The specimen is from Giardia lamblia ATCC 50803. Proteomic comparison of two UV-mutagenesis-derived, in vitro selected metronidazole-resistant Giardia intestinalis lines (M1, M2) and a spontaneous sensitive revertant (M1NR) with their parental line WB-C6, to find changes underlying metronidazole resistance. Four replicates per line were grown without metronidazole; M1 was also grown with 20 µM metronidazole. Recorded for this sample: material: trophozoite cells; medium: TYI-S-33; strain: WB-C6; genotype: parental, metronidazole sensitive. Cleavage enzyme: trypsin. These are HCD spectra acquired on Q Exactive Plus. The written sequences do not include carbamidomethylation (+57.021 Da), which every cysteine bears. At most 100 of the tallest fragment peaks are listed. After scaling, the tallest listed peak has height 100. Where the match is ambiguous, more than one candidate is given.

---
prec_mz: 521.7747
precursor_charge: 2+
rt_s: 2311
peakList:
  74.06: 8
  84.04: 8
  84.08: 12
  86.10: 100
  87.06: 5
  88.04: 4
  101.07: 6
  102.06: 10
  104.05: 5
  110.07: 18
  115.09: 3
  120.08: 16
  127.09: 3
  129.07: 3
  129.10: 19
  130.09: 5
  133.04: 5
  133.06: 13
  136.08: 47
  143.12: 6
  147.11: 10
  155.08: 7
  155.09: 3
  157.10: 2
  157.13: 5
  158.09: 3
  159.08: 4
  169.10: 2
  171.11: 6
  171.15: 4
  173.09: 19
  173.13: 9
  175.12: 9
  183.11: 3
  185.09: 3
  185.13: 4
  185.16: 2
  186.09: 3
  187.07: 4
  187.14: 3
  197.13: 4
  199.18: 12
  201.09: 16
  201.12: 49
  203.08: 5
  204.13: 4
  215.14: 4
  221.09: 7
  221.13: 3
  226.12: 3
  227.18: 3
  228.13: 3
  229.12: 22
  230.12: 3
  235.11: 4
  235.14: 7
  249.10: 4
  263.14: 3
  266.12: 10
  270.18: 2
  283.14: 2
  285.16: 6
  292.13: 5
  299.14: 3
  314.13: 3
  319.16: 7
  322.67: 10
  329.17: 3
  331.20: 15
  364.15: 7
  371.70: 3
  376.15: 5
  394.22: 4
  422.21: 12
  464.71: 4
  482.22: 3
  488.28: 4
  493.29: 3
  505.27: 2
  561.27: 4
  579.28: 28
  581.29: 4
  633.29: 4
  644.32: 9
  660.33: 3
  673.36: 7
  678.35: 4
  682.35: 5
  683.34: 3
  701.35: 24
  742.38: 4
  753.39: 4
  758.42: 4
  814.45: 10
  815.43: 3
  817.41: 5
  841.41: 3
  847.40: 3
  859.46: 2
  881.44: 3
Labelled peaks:
y1 147.11
y3 331.20
y6 644.32
y6++ 322.67
y7 701.35
b2 229.12
y1-H2O 129.10
y1-NH3 130.09
a1 88.04
a2 201.12
internal PTD 314.13
imm. T 74.06
imm. K-NH3 84.08
imm. L/I 86.10
Likeliest peptide: DIIGPTDPSK
Confidence in the match: 98%
Elemental formula: C45H75N11O17 | Calculated monoisotopic mass: 1041.5342 Da | Precursor error: +0.6 ppm | Intensity explained: 36% | Bonds covered: 5 of 9 | Protein match: Nucleoside diphosphate kinase (GL50803_0014135, A8BLA6) | Species: Giardia intestinalis | Neutral mass: 1041.535 Da